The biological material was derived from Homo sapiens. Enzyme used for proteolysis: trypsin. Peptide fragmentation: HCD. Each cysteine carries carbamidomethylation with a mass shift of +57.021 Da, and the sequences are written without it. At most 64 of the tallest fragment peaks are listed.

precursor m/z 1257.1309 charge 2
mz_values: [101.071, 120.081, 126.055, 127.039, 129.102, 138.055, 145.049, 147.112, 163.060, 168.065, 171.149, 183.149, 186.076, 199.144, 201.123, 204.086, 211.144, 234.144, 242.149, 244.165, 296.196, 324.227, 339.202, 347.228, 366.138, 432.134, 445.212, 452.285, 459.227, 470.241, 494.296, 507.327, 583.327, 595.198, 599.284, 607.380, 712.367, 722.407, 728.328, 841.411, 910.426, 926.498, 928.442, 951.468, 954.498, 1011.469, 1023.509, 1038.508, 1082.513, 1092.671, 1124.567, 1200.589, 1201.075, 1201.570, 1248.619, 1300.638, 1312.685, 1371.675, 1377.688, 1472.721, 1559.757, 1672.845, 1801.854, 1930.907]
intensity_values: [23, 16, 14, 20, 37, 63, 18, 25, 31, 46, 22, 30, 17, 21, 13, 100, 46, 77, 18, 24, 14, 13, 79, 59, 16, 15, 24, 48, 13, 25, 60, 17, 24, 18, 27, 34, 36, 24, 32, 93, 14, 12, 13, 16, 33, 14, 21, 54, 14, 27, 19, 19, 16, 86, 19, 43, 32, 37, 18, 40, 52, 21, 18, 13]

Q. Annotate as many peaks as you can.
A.
| m/z | ion |
|---|---|
| 147.11 | y1 |
| 234.14 | y2 |
| 347.23 | y3 |
| 494.30 | y4 |
| 607.38 | y5 |
| 722.41 | y6 |
| 951.47 | y8 |
| 1038.51 | y9 |
| 1201.57 | y10 |
| 1300.64 | y11 |
| 1371.68 | y12 |
| 1472.72 | y13 |
| 1559.76 | y14 |
| 1672.85 | y15 |
| 1930.91 | y17 |
| 1200.59 | y21^2 |
| 211.14 | b2 |
| 324.23 | b3 |
| 452.29 | b4 |
| 583.33 | b5 |
| 712.37 | b6 |
| 841.41 | b7 |
| 954.50 | b8 |
| 1312.69 | b12 |
| 129.10 | y1-H2O |
| 1023.51 | b9-H2O |
| 1124.57 | b10-H2O |
| 183.15 | a2 |
| 926.50 | a8 |
| 1248.62 | p-NH3^2 |
| 201.12 | int LS |
| 242.15 | int LQ |
| 339.20 | int PLQ |
| 432.13 | int SNDD |
| 470.24 | int PLQM |
| 599.28 | int PLQME |
| 728.33 | int PLQMEE |
| 101.07 | imm Q |
| 120.08 | imm F |

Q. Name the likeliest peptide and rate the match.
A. IPLQMEELSTAVYSNDDLFISK, almost certain

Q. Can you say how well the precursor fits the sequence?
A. Against the calculated m/z of 1257.1276, the error is +2.6 ppm.

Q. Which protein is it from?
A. Reticulon-4 (RTN4, Q9NQC3), residues 828 to 849.